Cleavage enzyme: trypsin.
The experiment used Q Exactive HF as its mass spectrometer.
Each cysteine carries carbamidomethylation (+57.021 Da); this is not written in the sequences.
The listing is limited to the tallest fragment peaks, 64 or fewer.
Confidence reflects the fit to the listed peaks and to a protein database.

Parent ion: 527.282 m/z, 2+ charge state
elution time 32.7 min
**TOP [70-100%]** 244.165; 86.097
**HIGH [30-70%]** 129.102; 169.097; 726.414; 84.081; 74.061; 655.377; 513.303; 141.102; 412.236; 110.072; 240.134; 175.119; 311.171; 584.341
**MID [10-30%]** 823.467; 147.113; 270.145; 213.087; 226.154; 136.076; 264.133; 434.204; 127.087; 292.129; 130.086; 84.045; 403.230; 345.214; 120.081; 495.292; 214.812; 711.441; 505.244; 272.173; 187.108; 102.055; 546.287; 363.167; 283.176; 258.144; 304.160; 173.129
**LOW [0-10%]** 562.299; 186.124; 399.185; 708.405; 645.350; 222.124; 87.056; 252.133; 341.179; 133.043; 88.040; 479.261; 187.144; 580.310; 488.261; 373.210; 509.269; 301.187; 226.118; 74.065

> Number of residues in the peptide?
11 residues in total.

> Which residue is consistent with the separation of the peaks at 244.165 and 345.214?
The gap equals 101.049 and corresponds to threonine (T), which has a residue mass of 101.048.

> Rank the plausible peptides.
{"[+42.0106]-STPAAAPATPK": 0.99}

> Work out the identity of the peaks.
m/z 244.165: y2
m/z 129.102: y1-H2O
m/z 726.414: y8
m/z 84.081: imm. K-NH3
m/z 74.061: imm. T
m/z 655.377: y7
m/z 513.303: y5
m/z 412.236: y9²⁺
m/z 240.134: int PAA
m/z 311.171: int PAAA
m/z 584.341: y6
m/z 823.467: y9
m/z 147.113: y1
m/z 270.145: int TPA
m/z 213.087: b2-H2O
m/z 226.154: y2-H2O
m/z 130.086: y1-NH3
m/z 403.230: y9-H2O²⁺
m/z 345.214: y3
m/z 495.292: y5-H2O
m/z 102.055: a1
m/z 399.185: b4
m/z 708.405: y8-H2O
m/z 252.133: int TPA-H2O
m/z 341.179: int TPAA
m/z 479.261: int PAAAPA

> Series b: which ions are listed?
b4.